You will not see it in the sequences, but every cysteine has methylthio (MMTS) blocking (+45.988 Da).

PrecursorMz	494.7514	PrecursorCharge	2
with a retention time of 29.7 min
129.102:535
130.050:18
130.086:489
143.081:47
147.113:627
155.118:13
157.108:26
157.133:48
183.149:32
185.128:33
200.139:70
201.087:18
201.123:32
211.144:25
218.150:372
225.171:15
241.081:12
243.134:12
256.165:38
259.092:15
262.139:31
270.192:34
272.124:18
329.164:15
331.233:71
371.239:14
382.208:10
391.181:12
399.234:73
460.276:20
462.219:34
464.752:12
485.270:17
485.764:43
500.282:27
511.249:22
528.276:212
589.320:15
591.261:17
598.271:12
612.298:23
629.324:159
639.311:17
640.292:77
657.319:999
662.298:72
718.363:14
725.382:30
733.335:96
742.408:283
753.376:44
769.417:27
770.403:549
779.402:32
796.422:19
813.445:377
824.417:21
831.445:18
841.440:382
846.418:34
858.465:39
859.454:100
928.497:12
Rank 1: AALAAEAEDK (prob. 99%)
Calculated monoisotopic mass: 987.4873 Da
Precursor error: +1.0 ppm
Backbone bonds with an ion: 8 of 9
Order taken from the database: none
Ion assignments: y1-H2O+ = 129.10 | y1-NH3+ = 130.09 | b2+ = 143.08 | y1+ = 147.11 | b3+ = 256.17 | y2+ = 262.14 | int(AAE) = 272.12 | y3+ = 391.18 | y4+ = 462.22 | y5+ = 591.26 | y6+ = 662.30 | y7+ = 733.34 | y8+ = 846.42
Likely co-fragmented peptide: RLEEELAK, charge 2, m/z 494.28; its peaks: y2+ = 218.15 | b2+ = 270.19 | y3+ = 331.23 | b3+ = 399.23 | y4+ = 460.28 | b4+ = 528.28 | y5+ = 589.32 | b5+ = 657.32 | y6+ = 718.36 | b6+ = 770.40 | y7+ = 831.45 | b7+ = 841.44

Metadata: Organism of origin: Marchantia polymorpha. Proteins were subjected to digestion with trypsin. Note that the data were acquired on Orbitrap Exploris 480 with HCD fragmentation.